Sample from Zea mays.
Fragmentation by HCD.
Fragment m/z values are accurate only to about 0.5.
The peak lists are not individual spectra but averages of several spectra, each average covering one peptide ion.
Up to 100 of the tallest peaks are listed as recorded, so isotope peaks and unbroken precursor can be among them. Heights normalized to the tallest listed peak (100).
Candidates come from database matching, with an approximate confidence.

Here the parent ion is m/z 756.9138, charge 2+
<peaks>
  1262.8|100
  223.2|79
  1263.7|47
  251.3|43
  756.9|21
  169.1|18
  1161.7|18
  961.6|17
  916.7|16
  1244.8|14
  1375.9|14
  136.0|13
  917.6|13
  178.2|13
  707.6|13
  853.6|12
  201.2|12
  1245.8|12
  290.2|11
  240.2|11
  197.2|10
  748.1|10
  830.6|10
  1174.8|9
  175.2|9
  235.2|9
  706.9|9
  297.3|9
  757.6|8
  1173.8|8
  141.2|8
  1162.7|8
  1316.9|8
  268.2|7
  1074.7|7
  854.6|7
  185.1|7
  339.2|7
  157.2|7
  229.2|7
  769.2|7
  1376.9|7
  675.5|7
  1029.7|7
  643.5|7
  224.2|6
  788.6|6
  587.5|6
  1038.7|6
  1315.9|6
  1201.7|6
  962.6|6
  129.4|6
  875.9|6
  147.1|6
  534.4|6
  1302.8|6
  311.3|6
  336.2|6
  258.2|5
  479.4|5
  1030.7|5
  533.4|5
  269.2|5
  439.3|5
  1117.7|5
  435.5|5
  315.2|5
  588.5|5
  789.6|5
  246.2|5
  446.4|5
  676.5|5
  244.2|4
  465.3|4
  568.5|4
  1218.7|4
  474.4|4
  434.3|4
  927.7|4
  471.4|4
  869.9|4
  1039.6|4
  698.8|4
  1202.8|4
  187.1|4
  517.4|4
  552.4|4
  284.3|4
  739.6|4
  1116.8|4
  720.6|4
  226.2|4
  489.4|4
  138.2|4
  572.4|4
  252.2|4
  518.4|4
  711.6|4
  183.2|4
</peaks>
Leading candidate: HITSLMNEISVLR, 99%
Explained intensity: 46%
Cleavages seen: 9 of 12
Order taken from the database: N7-E8, S10-L12
Annotated peaks: {"1262.8": "y11", "223.2": "a2", "1263.7": "y11 M+1", "251.3": "b2", "1161.7": "y10", "961.6": "y8", "1244.8": "y11-H2O", "1375.9": "y12", "1245.8": "y11-H2O M+1", "748.1": "parent-H2O^2", "830.6": "y7", "175.2": "y1", "1162.7": "y10 M+1", "1074.7": "y9", "157.2": "y1-H2O", "1376.9": "y12 M+1", "587.5": "y5", "962.6": "y8 M+1", "534.4": "b5-H2O", "439.3": "b4", "474.4": "y4", "1039.6": "b9", "552.4": "b5"}